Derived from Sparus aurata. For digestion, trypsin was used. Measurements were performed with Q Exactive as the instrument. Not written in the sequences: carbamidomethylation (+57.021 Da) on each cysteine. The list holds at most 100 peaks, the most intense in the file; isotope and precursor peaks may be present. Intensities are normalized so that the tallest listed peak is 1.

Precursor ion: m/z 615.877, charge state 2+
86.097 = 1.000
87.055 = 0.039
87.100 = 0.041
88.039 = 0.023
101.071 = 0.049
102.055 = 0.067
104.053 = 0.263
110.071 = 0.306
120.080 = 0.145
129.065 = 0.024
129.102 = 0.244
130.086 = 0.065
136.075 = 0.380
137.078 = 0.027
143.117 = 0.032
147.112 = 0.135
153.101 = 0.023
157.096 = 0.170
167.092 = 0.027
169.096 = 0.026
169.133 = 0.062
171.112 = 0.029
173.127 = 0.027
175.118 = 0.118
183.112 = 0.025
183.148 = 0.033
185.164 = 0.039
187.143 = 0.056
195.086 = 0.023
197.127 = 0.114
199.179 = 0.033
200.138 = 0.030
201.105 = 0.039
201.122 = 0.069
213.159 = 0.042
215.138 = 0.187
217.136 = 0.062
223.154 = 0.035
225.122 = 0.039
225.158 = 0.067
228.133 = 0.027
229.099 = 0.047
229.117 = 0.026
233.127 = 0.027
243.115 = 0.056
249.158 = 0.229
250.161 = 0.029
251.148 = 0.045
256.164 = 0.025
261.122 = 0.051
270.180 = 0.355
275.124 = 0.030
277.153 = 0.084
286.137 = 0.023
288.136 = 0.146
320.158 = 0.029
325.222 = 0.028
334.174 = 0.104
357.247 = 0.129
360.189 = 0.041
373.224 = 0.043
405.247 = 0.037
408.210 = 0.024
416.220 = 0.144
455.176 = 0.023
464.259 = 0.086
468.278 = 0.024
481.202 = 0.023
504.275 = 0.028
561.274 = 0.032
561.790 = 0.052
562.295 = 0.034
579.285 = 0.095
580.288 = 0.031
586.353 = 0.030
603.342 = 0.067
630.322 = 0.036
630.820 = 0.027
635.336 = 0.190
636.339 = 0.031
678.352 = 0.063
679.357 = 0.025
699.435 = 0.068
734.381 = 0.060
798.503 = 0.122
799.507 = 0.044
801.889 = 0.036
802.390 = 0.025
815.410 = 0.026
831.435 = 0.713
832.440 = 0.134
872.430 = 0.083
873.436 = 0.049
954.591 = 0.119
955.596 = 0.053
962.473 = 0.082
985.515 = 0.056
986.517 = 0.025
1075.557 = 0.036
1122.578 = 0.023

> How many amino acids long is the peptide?
11 residues.

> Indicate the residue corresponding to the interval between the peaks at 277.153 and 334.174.
It works out to 57.021, which fits glycine (G) (residue mass 57.021).

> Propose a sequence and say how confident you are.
{"LYGVVLTQPLK": "99%"}

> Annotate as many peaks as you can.
86.097 [immonium L/I]; 136.075 [immonium Y]; 129.102 [y1-H2O+]; 249.158 [a2+]; 147.112 [y1+]; 357.247 [y3+]; 798.503 [y7+]; 954.591 [y9+]; 334.174 [b3+]; 277.153 [b2+]; 699.435 [y6+]; 130.086 [y1-NH3+]; 955.596 [y9+ M+1]; 101.071 [immonium Q]; 799.507 [y7+ M+1]; 87.100 [immonium L/I M+1]; 586.353 [y5+]; 320.158 [internal YGV]; 250.161 [a2+ M+1]; 137.078 [immonium Y M+1]; 256.164 [internal GVV]; 468.278 [y4-NH3+]
Probable second peptide in the scan: GVLMPMVETVR (2+, m/z 616.33): 157.096 [b2+]; 175.118 [y1+]; 270.180 [b3+]; 504.275 [y4+]; 603.342 [y5+]; 734.381 [y6+]; 831.435 [y7+]; 962.473 [y8+]; 1075.557 [y9+]